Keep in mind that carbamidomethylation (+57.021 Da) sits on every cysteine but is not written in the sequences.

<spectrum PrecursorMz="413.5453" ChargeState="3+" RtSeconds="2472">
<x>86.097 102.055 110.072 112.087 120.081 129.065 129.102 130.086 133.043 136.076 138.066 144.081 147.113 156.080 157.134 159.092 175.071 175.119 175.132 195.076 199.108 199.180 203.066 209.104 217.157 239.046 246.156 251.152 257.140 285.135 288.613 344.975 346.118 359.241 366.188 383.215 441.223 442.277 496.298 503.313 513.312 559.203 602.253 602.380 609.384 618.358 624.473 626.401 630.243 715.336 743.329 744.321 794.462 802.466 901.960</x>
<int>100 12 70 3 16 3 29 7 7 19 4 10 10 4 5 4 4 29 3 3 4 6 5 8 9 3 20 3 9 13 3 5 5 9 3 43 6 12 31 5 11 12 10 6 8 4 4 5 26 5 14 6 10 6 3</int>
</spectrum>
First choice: HFCGGALIHAR
ID confidence: secure
Mods: only the fixed ones | Formula: C54H83N19O13S | Precursor error: +0.2 ppm | Bond coverage: 8 of 10 | From protein: Azurocidin (AZU1, P20160) | Residues the ladder does not order: H1-F2
Fragment annotation: 86.097: imm L/I, 110.072: imm H, 112.087: imm R-NH3, 120.081: imm F, 129.065: internal GA, 133.043: imm C(cam), 175.119: y1, 209.104: internal HA, 246.156: y2, 251.152: internal IH, 257.140: a2, 285.135: b2, 346.118: internal CGGA, 366.188: y3-NH3, 383.215: y3, 496.298: y4, 559.203: b5, 602.253: a6, 609.384: y5, 630.243: b6, 715.336: a7, 743.329: b7, 794.462: y8

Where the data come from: Sample source (organism): Homo sapiens. Human fingertip amputations were treated with a silicone finger cap with a reservoir from which wound fluid was collected at regular intervals during regeneration. Wound fluid proteomes were profiled by gel-based LC-MS/MS to characterize four clinically defined regeneration phases (coagulation, hypergranulation, proliferation, epithelialization). Each wound fluid sample was separated on a gel and cut into several regions that were measured separately. Experimental condition: material: wound fluid; clinical group: fingertip amputation wound; treatment: silicone finger cap. Enzyme used for proteolysis: trypsin. The mass spectrometer used for acquisition was Q Exactive HF.